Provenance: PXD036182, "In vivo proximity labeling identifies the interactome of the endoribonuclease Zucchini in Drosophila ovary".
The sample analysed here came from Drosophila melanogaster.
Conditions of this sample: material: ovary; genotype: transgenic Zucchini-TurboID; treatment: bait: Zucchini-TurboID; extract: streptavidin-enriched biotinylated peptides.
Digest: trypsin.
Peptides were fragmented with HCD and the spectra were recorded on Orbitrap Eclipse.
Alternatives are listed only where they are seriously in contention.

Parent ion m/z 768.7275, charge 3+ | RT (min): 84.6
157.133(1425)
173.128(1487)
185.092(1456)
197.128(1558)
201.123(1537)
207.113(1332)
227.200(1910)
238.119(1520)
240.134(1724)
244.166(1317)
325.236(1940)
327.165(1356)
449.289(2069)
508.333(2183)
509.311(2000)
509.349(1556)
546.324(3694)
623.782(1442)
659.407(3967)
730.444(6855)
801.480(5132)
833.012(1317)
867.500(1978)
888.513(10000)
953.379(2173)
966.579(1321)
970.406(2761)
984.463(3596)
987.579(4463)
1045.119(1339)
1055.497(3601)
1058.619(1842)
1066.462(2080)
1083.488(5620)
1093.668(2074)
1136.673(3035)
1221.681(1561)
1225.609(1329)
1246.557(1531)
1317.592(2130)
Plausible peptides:
#1 YSFLC[+57.0215]GNAGIYAVSAAISQALK (90%)
Modified residues: carbamidomethylation on C5; Error: -0.6 ppm; Bond coverage: 9 of 21; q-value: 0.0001; From protein: LanC-like protein 3 homolog (CG2061, Q9Y0Y7); Position in protein: 108-129; Order not shown by the fragments: Y1-G9, S18-K22
Assigned peaks: 546.324 [y5]; 659.407 [y6]; 730.444 [y7]; 801.480 [y8]; 888.513 [y9]; 987.579 [y10]; 1058.619 [y11]; 1221.681 [y12]; 970.406 [b9]; 1083.488 [b10]; 1246.557 [b11]; 1317.592 [b12]; 953.379 [b9-NH3]; 1066.462 [b10-NH3]; 1055.497 [a10]; 173.128 [int. IS-CO]; 201.123 [int. IS]